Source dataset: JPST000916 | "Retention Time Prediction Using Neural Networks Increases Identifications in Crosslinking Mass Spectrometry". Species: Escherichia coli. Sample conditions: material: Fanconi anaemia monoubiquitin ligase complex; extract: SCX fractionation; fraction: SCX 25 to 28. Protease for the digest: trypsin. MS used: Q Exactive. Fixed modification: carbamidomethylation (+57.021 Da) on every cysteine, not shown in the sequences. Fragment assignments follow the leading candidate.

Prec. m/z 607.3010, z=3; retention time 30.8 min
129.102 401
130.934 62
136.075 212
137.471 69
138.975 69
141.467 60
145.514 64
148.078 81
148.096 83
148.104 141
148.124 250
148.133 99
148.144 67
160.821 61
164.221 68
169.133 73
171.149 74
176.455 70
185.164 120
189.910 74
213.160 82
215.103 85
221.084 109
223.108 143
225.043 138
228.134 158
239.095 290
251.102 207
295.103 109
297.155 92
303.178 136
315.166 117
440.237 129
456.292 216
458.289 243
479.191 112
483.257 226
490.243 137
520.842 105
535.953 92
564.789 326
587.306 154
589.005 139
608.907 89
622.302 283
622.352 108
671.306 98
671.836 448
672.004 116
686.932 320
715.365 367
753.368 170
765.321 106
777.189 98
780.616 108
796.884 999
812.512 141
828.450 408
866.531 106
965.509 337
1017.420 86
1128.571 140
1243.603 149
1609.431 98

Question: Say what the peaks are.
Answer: imm(Y) 136.075, int(VD) 215.103, int(SY-CO) 223.108, b_3 228.134, int(SY) 251.102, b_4-H2O 297.155, y_2 303.178, b_4 315.166, y_3 440.237, y_7 2+ 483.257, y_8 2+ 564.789, y_4 587.306, y_9 2+ 622.302, y_10 2+ 671.836, y_5 715.365, y_11 2+ 753.368, y_12 2+ 796.884, y_6 828.450, y_7 965.509, y_8 1128.571, y_9 1243.603

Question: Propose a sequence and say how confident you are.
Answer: {"AGVSYVDYHIQFHQR": "very strong, 99%"}

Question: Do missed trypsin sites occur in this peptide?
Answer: No, none.

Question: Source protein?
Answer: Xaa-Pro dipeptidase (pepQ, Q8X8I1), residues 290 to 304.

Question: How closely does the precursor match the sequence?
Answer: The expected m/z is 607.3007, making the error +0.6 ppm.

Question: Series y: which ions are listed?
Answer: y2, y3, y4, y5, y6, y7, y8, y9, y10, y11 and y12.